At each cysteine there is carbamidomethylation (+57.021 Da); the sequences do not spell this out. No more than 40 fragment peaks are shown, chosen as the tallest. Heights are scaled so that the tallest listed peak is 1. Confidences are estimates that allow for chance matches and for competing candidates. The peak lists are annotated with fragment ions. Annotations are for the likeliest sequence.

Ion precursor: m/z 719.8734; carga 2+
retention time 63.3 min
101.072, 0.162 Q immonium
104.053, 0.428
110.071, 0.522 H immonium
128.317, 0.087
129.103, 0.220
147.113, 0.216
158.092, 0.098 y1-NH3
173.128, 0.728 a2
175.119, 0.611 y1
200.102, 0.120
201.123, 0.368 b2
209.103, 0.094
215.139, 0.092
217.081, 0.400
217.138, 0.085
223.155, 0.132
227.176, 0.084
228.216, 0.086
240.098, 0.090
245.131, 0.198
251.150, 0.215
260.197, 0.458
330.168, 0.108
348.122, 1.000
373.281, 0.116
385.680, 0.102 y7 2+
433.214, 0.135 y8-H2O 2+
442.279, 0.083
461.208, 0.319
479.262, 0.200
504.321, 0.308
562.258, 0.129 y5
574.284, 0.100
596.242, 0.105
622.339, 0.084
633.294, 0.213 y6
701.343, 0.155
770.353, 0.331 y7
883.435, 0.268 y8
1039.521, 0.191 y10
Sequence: SIAQGVLHASQGDR (confidence 99%)
Mods: none
Formula: C59H99N21O21
Calculated mass: 1437.7324 Da
Error: -0.1 ppm
Share of listed intensity explained: 41%
From protein: Intraflagellar transport protein 172 (IFT172, Q5DM57)
Location: 1495-1508
Species: Chlamydomonas reinhardtii
Measured neutral mass: 1437.732 Da

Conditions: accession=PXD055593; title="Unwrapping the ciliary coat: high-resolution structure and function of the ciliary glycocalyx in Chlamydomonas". The sample is from Chlamydomonas reinhardtii. The study characterises the ciliary glycocalyx of Chlamydomonas reinhardtii, whose main component is the mucin-like glycoprotein FMG1B, using cryo-EM, cryo-ET and proteomics, and compares wild type with fmg1b and fmg1a-fmg1b mutants. The runs deposited here are in-source CID LC-MS/MS analyses of isolated cilia from the wild-type strain, used to identify N-glycosites of FMG1B. The sample: strain: M32; genotype: wild type; material: isolated cilia. Proteolytic enzyme: trypsin. Instrument and fragmentation method: Q Exactive HF, HCD.